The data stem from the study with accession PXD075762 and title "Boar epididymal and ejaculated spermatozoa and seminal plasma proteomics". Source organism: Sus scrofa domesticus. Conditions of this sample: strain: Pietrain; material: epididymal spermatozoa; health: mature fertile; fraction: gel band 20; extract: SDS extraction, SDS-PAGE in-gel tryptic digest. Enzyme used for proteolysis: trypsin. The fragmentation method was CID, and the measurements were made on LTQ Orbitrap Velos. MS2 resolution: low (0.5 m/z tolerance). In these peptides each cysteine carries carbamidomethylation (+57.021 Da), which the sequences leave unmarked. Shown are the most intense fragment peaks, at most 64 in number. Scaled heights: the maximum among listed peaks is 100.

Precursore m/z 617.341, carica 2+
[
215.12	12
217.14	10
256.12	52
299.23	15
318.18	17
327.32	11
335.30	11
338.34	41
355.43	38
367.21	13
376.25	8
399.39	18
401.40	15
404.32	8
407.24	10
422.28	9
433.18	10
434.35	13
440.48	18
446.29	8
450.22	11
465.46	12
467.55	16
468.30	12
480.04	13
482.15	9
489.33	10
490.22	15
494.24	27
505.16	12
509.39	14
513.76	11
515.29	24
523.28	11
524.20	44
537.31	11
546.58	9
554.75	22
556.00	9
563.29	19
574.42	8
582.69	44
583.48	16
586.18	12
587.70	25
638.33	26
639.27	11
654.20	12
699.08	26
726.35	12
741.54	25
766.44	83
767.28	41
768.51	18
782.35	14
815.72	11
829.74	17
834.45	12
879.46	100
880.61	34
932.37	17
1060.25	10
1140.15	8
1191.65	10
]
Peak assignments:
m/z 338.34: y(2)+
m/z 524.20: y(3)+
m/z 638.33: y(4)+
m/z 766.44: y(5)+
m/z 879.46: y(6)+
m/z 546.58: y(8)++
m/z 256.12: b(3)+
m/z 355.43: b(4)+
m/z 468.30: b(5)+
m/z 327.32: a(4)+
m/z 639.27: y(4)+ iso1
m/z 767.28: y(5)+ iso1
m/z 880.61: y(6)+ iso1
Likeliest peptide: AALVIQNWYR
Est. probability: 99%
Theoretical neutral mass: 1232.6666 Da
From protein: Serine/threonine-protein phosphatase with EF-hands (PPEF1, A0A8D1HS82)
Protein positions: 20-29
Species: Sus scrofa
Measured neutral mass: 1232.667 Da